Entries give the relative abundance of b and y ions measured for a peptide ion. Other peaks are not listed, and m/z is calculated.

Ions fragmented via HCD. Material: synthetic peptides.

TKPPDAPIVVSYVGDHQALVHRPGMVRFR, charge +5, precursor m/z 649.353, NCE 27
175.12	23	y1
230.15	40	b2
270.14	7	b5 2+
327.20	6	b3
354.19	19	b7 2+
460.27	7	b9 2+
568.65	21	y14 3+
606.99	12	y15 3+
610.32	18	b6
625.99	74	b18 3+
626.00	74	y16 3+
659.02	55	y17 3+
707.37	9	b7
713.38	41	y18 3+
742.39	100	y19 3+
742.40	100	b21 3+
775.41	61	y20 3+
808.43	21	y21 3+
820.46	20	b8
878.48	16	y23 3+
919.52	17	b9
938.50	13	y16 2+

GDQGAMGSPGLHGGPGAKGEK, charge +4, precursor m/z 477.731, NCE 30
147.11	7	y1
173.06	17	b2
276.16	1	y2
301.11	8	b3
313.17	4	y10 3+
333.18	8	y3
343.70	3	y7 2+
350.86	1	y11 3+
358.14	4	b4
369.87	1	y12 3+
372.21	2	y8 2+
400.72	5	y9 2+
402.22	62	y13 3+
429.17	4	b5
431.23	9	y14 3+
450.24	8	y15 3+
461.27	2	y4
469.25	18	y10 2+
493.92	15	y16 3+
525.79	3	y11 2+
554.30	13	y12 2+
560.21	1	b6
589.33	1	y6
602.83	100	y13 2+
646.34	20	y14 2+
674.85	88	y15 2+
686.38	3	y7
740.37	20	y16 2+
743.40	4	y8
775.89	1	y17 2+
800.43	12	y9
937.48	6	y10

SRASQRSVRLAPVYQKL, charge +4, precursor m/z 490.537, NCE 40
132.10	39	y1
244.14	5	b2
260.20	24	y2
315.18	3	b3
343.53	19	b9 3+
343.69	13	b6 2+
381.22	8	b10 3+
387.20	3	b7 2+
396.25	4	y10 3+
402.21	5	b4
404.90	37	b11 3+
436.74	3	b8 2+
437.25	77	b12 3+
470.28	100	b13 3+
514.79	5	b9 2+
524.63	46	b14 3+
567.32	42	b15 3+
571.33	3	b10 2+
606.85	7	b11 2+
610.01	4	b16 3+
655.38	18	b12 2+
704.91	49	b13 2+
786.44	20	b14 2+
850.47	3	b15 2+

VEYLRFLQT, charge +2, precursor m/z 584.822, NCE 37
120.07	20	y1
229.12	53	b2
248.12	5	y2
392.18	5	b3
661.37	23	b5
664.38	18	y5
777.46	26	y6
808.44	18	b6
921.52	25	b7
940.53	100	y7
1049.58	9	b8
1069.57	37	y8

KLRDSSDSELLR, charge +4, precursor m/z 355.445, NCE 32
175.12	76	y1
201.15	2	y3 2+
288.20	100	y2
300.68	2	b5 2+
344.19	8	b6 2+
393.20	12	y10 3+
401.29	59	y3
401.71	19	b7 2+
445.22	8	b8 2+
513.31	9	b4
530.33	6	y4
600.35	5	b5
687.38	5	b6
802.41	16	b7
889.44	2	b8

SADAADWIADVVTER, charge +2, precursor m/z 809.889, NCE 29
159.08	13	b2
175.12	11	y1
274.10	43	b3
304.16	5	y2
345.14	26	b4
405.21	20	y3
416.18	18	b5
504.28	17	y4
531.20	22	b6
603.35	20	y5
717.28	20	b7
718.37	26	y6
730.85	1	y13 2+
789.41	100	y7
830.37	9	b8
901.41	2	b9
902.49	64	y8
1016.43	2	b10
1088.57	36	y9
1115.50	2	b11
1203.60	46	y10
1274.64	21	y11
1345.67	4	y12
1460.70	2	y13

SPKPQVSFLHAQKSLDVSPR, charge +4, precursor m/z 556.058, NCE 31
157.10	35	b3 2+
175.12	9	y1
185.09	28	b2
229.64	2	y4 2+
269.65	6	b5 2+
272.17	13	y2
313.19	27	b3
319.19	4	b6 2+
343.70	4	y6 2+
359.20	35	y3
362.70	10	b7 2+
398.22	2	b11 3+
410.24	2	b4
413.23	30	y11 3+
436.24	3	b8 2+
450.92	9	y12 3+
451.26	15	y8 2+
458.27	58	y4
492.78	2	b9 2+
499.94	4	y13 3+
512.62	9	b14 3+
515.29	4	y9 2+
528.95	5	y14 3+
538.30	19	b5
550.31	14	b15 3+
550.81	36	y10 2+
561.31	11	b10 2+
573.30	70	y5
588.65	21	b16 3+
596.83	6	b11 2+
619.34	71	y11 2+
637.01	100	y17 3+
660.86	13	b12 2+
675.88	14	y12 2+
679.71	18	y18 3+
686.38	19	y6
712.06	3	y19 3+
724.40	9	b7
724.90	11	b13 2+
749.41	15	y13 2+
768.42	5	b14 2+
773.42	23	y7
792.93	28	y14 2+
842.46	27	y15 2+
871.47	15	b8
882.48	3	b16 2+
901.51	9	y8
906.49	6	y16 2+
984.55	12	b9
1029.57	5	y9
1100.61	6	y10

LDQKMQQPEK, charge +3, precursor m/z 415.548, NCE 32
147.11	41	y1
187.11	3	y3 2+
229.12	14	b2
276.16	11	y2
357.18	2	b3
373.21	100	y3
436.72	3	b7 2+
444.73	20	y7 2+
501.27	12	y4
508.76	8	y8 2+
549.77	2	b9 2+
566.28	23	y9 2+
616.31	1	b5
629.33	16	y5
760.37	55	y6
872.43	3	b7
888.46	29	y7

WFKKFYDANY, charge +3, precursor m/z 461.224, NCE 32
182.08	100	y1
296.12	3	y2
334.15	10	b2
450.74	5	b6 2+
460.71	3	y7 2+
462.25	5	b3
508.26	27	b7 2+
543.77	9	b8 2+
590.34	5	b4
600.80	6	b9 2+
737.41	8	b5
900.48	23	b6
1015.50	10	b7
1086.54	4	b8

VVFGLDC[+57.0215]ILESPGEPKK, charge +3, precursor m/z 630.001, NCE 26
147.11	1	y1
199.14	26	b2
275.21	1	y2
328.19	2	y6 2+
346.21	1	b3
371.71	1	y7 2+
372.26	5	y3
403.23	1	b4
492.77	1	y9 2+
558.32	1	y5
655.38	6	y6
686.84	5	y12 2+
742.41	7	y7
743.38	5	y13 2+
771.90	18	y14 2+
791.38	2	b7
845.43	100	y15 2+
871.45	5	b16 2+
871.45	5	y8
894.96	7	y16 2+
904.46	1	b8
984.54	5	y9
1097.62	1	y10
1257.65	1	y11
1372.68	1	y12

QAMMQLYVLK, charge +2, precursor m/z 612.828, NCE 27
147.11	56	y1
260.20	60	y2
359.27	39	y3
522.33	55	y4
635.41	63	y5
763.47	100	y6
894.51	95	y7
1025.55	37	y8